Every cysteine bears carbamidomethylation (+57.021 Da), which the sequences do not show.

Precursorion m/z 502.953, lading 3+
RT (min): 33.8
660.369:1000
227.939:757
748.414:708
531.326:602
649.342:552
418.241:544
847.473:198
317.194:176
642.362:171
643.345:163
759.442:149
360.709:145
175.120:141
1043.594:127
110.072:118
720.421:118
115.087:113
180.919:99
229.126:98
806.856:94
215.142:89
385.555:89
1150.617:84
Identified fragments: 175.120 y1 +R; 317.194 y3 +AA; 418.241 y4 +T; 531.326 y5 +L; 660.369 y6 +E; 759.442 y7 +V; 1043.594 y10 +GQV; 649.342 b7; 748.414 b8 +V; 847.473 b9 +V; 229.126 y2-NH3; 642.362 y6-H2O; 643.345 y6-NH3; 115.087 a2; 720.421 a8; 215.142 int LT; 110.072 H immonium
First choice: AAALHGQVVELTAAR (prob. 0.99)
Modifications: none | Monoisotopic mass: 1505.8314 Da | Backbone bonds with an ion: 8 of 14 | Measured neutral mass: 1505.837 Da

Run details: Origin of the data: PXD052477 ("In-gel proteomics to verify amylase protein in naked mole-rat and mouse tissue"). Species listed for the study: Mus musculus and Heterocephalus glaber. Experimental condition: extract: in-gel tryptic digest. The digestion used trypsin. The instrument was Orbitrap Exploris 480, and the fragmentation method was HCD.